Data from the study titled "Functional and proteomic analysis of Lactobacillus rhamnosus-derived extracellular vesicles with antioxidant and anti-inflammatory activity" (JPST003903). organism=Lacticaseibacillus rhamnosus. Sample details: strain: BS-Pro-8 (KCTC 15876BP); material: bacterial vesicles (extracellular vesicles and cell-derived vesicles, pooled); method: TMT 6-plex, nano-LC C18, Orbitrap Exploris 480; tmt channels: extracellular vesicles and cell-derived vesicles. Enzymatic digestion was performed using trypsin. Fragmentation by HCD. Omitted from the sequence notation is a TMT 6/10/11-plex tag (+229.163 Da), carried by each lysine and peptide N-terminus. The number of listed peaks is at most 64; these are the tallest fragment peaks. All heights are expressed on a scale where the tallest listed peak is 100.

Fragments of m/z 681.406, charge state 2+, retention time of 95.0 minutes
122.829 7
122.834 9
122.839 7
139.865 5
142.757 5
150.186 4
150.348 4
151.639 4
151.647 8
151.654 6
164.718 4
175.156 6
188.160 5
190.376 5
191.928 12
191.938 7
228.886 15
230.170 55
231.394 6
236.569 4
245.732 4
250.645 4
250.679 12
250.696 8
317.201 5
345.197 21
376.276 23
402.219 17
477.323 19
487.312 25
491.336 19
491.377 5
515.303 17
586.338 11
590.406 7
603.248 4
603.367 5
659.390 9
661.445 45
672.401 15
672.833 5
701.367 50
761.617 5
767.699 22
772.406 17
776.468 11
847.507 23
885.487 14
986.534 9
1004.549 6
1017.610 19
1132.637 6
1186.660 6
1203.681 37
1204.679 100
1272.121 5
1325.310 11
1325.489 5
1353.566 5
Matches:
#1 DGIADALTK, very strong, 99%
PTMs: only the fixed ones | Calculated mass: 1360.7968 Da | Explained intensity: 50% | Cleavages seen: 8 of 8 | Observed mass: 1360.797 Da | Residues the ladder does not order: none
Marked peaks: {"y1": 376.276, "y2": 477.323, "y3": 590.406, "y4": 661.445, "y5": 776.468, "y6": 847.507, "y8": 1017.610, "b1": 345.197, "b2": 402.219, "b3": 515.303, "b4": 586.338, "b5": 701.367, "b6": 772.406, "b7": 885.487, "b8": 986.534, "a1": 317.201, "a3": 487.312, "prec-H2O++": 672.401, "whole tag": 230.170}